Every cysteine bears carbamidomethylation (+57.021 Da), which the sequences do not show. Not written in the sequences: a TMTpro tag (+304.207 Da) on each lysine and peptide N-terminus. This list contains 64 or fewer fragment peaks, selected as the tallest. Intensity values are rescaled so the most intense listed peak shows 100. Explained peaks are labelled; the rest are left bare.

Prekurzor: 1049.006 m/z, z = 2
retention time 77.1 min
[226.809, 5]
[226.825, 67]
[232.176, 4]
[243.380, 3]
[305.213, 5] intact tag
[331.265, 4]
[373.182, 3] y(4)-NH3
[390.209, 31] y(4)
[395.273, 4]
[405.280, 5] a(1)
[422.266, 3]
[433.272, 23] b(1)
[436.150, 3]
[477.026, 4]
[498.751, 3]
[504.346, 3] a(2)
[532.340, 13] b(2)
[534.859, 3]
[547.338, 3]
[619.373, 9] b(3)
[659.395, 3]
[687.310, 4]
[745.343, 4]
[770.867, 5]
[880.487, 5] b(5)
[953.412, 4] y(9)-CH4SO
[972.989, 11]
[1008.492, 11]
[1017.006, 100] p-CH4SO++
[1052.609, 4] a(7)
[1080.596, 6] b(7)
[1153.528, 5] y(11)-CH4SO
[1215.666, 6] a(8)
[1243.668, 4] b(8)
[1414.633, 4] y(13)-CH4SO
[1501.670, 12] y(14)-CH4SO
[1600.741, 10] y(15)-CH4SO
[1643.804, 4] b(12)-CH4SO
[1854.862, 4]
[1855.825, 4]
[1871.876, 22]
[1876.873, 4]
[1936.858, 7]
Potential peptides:
1. QVSFNSIYM(ox)MADSGAR (45%)
2. QVSFNSIYMM(ox)ADSGAR (45%)
Localization is not certain.
Measured neutral mass: 2095.997 Da

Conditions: The peptides come from proteins digested with trypsin. The spectra were recorded on Orbitrap Fusion Lumos.